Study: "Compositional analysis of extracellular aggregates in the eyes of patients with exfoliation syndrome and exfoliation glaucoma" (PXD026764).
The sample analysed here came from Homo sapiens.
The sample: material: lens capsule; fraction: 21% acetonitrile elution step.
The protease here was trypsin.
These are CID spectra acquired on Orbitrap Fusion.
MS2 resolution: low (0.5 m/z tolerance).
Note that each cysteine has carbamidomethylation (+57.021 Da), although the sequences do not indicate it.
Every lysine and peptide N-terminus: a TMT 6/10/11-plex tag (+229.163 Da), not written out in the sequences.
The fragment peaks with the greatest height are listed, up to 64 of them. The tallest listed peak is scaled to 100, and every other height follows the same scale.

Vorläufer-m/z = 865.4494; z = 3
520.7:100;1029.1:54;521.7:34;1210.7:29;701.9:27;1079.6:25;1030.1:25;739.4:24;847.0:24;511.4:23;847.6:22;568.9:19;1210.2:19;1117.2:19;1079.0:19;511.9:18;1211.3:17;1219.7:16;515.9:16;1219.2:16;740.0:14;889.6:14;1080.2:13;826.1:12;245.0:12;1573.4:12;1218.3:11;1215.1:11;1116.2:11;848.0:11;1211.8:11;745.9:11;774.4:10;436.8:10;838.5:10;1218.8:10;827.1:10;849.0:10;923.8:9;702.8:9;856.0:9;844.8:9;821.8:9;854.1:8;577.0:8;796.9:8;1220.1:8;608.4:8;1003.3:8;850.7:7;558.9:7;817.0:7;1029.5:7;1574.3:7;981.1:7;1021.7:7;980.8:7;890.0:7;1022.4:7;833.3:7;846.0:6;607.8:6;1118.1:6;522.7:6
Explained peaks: 511.9 y6^2, 568.9 y7^2 +N, 739.4 y10^2 +ILN(deam), 796.9 y11^2 +D, 854.1 y12^2 +N, 889.6 y13^2 +A, 1079.6 b15^2, 1210.7 b17^2 +FD
Peptide: DTLQ(deam)EANDILN(deam)NLKDFDR
Probability: 0.30
Lower-ranked matches: DTLQEAN(deam)DILN(deam)NLKDFDR (0.25); DTLQ(deam)EANDILNN(deam)LKDFDR (0.20); DTLQEAN(deam)DILNN(deam)LKDFDR (0.20)